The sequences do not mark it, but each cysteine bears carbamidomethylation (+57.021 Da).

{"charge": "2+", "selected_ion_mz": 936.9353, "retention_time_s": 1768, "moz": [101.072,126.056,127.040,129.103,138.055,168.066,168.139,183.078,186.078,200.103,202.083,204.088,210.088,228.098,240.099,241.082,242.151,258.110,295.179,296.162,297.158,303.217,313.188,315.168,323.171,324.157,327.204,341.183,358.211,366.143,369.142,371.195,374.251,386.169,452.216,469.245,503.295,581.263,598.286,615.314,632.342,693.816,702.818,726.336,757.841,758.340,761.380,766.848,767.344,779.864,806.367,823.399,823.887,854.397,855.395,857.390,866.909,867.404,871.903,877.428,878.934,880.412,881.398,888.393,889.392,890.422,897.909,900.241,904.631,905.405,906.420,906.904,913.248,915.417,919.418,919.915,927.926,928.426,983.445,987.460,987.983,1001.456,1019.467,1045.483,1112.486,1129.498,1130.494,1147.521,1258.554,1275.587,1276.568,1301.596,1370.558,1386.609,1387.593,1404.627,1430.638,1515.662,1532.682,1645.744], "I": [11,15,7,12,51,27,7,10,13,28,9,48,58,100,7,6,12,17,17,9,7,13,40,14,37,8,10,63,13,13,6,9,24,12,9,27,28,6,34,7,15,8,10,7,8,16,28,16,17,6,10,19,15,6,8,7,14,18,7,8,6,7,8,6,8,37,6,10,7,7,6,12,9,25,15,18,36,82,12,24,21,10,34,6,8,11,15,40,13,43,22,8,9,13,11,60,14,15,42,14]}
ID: [Delta:H(2)C(2)]-NSLQEQQEEEEEARK [80%]
Neutral mass: 1871.856 Da
Peak labels:
mz,ion
101.07,imm. Q
129.10,y1-H2O
200.10,a2
210.09,b2-H2O
228.10,b2
240.10,internal-QE-H2O
242.15,internal-LQ
258.11,internal-QE
303.22,y2
313.19,a3
323.17,b3-H2O
324.16,b3-NH3
341.18,b3
371.20,internal-LQE
374.25,y3
386.17,internal-QEQ
452.22,b4-NH3
469.25,b4
503.30,y4
581.26,b5-NH3
598.29,b5
615.31,y5-NH3
632.34,y5
693.82,y11-H2O^2+
702.82,y11^2+
726.34,b6
757.84,y12-H2O^2+
758.34,y12-NH3^2+
761.38,y6
766.85,y12^2+
767.34,y12^2+ isotope
823.40,y13^2+
854.40,b7
866.91,y14^2+
867.40,y14^2+ isotope
890.42,y7
927.93,precursor-H2O^2+
928.43,precursor-NH3^2+
983.45,b8
1001.46,y8-H2O
1019.47,y8
1112.49,b9
1130.49,y9-NH3
1147.52,y9
1258.55,y10-NH3
1275.59,y10
1370.56,b11
1386.61,y11-H2O
1387.59,y11-NH3
1404.63,y11
1515.66,y12-NH3
1532.68,y12

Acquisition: Species sampled: Homo sapiens. The sample: strain: SK-MEL-103; material: cells; treatment: bait: FLAG-S-NRAS Q61R; extract: tandem affinity purification (anti-FLAG then S-protein). The proteins were cleaved with trypsin. These are HCD spectra acquired on Q Exactive.